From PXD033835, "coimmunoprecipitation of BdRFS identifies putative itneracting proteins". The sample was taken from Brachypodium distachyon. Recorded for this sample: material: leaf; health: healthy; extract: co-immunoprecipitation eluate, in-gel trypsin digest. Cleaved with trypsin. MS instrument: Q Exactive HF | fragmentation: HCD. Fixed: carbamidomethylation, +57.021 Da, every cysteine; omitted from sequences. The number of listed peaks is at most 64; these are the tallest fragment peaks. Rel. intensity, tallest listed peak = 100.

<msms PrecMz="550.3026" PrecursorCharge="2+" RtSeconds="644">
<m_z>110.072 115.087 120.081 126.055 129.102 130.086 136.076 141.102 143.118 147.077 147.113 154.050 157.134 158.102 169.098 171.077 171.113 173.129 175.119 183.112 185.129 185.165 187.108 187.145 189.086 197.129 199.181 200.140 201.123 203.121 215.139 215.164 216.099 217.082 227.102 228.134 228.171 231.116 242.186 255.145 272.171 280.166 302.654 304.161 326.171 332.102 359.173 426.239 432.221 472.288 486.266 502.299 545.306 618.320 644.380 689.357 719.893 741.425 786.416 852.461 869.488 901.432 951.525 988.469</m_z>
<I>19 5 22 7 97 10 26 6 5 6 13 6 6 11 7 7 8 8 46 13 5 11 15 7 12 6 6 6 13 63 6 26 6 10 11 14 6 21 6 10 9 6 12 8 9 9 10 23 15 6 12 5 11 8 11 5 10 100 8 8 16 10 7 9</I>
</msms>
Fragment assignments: 175.119 is y1+; 304.161 is y2+; 432.221 is y3+; 545.306 is y4+; 644.380 is y5+; 741.425 is y6+; 869.488 is y7+; 231.116 is b2+; 359.173 is b3+; 852.461 is y7-NH3+; 426.239 is y7-H2O++; 951.525 is y8-NH3+; 203.121 is a2+
Candidate sequences:
1. MVQPVIQER: 99%
Modified residues: none
Elemental formula: C47H82N14O14S
Calculated mass: 1098.5856 Da
Mass error: +4.6 ppm
Share of listed intensity explained: 37%
Backbone bonds with an ion: 7 of 8
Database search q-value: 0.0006
Order not shown by the fragments: M1-V2